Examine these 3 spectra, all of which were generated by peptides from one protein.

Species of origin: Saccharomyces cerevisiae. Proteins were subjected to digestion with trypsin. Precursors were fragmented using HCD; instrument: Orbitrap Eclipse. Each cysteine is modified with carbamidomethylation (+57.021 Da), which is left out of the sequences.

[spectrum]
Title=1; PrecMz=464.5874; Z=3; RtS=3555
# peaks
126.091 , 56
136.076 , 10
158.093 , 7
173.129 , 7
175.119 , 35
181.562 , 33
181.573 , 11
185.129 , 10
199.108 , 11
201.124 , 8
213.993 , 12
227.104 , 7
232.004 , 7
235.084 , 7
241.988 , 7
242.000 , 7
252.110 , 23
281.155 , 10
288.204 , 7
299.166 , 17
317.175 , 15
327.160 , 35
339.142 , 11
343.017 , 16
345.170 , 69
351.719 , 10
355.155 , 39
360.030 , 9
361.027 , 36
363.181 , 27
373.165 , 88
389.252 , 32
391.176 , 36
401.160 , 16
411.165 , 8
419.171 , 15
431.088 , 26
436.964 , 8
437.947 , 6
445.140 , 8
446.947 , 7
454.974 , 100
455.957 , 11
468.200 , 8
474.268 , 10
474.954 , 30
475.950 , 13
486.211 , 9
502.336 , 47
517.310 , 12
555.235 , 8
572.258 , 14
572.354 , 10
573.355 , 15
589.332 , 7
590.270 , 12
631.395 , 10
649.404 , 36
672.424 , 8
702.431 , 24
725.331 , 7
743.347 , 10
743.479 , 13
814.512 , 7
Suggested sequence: NHSFSK[+42.0106]FLTLR
ID confidence: 0.99
Peak labels: imm K(ac)-NH3 = 126.091, y1-NH3 = 158.093, y1 = 175.119, b2-NH3 = 235.084, b2 = 252.110, y2 = 288.204, b3 = 339.142, y3 = 389.252, b4-H2O = 468.200, b4 = 486.211, y4 = 502.336, b5-H2O = 555.235, y5-H2O = 631.395, y5 = 649.404, b6-H2O = 725.331, b6 = 743.347

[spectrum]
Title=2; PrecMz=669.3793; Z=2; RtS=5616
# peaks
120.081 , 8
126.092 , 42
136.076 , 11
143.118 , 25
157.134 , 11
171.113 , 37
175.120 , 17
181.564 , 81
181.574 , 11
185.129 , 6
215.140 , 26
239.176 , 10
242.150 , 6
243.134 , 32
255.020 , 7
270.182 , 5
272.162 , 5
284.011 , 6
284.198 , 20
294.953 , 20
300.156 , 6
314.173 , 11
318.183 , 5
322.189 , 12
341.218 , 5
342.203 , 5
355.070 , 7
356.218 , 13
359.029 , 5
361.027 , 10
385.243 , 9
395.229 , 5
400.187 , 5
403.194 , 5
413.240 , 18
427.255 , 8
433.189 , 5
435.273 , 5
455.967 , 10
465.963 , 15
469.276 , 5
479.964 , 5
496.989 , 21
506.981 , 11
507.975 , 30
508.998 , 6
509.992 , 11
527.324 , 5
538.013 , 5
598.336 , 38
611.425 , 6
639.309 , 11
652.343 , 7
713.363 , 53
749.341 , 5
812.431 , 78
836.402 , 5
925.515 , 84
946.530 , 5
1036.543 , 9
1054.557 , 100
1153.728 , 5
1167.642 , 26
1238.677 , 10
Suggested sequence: VAIELVDYLFR
ID confidence: 0.99
Peak labels: imm F = 120.081, imm Y = 136.076, a2 = 143.118, int. AI-CO = 157.134, b2 = 171.113, y1 = 175.120, int. AI = 185.129, int. IE-CO = 215.140, int. IE = 243.134, b3 = 284.198, int. AIE = 314.173, y2 = 322.189, int. ELV = 342.203, int. IEL = 356.218, a4 = 385.243, b4-H2O = 395.229, b4 = 413.240, int. AIEL = 427.255, y3 = 435.273, y4 = 598.336, y5 = 713.363, y6 = 812.431, y7 = 925.515, y8-H2O = 1036.543, y8 = 1054.557, y9 = 1167.642, y10 = 1238.677

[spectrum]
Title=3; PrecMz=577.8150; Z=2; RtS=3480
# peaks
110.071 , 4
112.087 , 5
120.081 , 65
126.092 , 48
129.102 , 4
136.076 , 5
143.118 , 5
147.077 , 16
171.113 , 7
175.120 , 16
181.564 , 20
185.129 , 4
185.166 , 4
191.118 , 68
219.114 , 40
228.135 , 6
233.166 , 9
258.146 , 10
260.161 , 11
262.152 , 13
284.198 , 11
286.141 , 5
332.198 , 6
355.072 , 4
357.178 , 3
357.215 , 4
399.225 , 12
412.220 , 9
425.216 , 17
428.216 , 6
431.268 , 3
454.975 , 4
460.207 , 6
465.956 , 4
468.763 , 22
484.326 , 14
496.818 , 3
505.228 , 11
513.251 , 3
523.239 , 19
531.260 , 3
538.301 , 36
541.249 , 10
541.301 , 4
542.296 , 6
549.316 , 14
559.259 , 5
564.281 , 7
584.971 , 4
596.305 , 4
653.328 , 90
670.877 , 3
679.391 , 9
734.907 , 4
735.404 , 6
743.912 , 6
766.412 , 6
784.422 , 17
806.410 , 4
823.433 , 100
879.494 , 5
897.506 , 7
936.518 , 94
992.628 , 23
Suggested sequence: AFLK[+42.0106]DLYSR
ID confidence: 0.99
Peak labels: imm R-NH3 = 112.087, imm F = 120.081, imm K(ac)-NH3 = 126.092, imm Y = 136.076, imm K(ac) = 143.118, y1 = 175.120, a2 = 191.118, b2 = 219.114, int. K[+42.0106]D-CO = 258.146, y2 = 262.152, int. LK[+42.0106] = 284.198, int. K[+42.0106]D = 286.141, b3 = 332.198, int. LK[+42.0106]D = 399.225, y6²⁺ = 412.220, y3 = 425.216, int. FLK[+42.0106] = 431.268, y7²⁺ = 468.763, y4 = 538.301, y8²⁺ = 542.296, y5 = 653.328, y6-NH3 = 806.410, y6 = 823.433, y7 = 936.518

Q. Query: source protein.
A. Helicase SEN1 (SEN1, Q00416).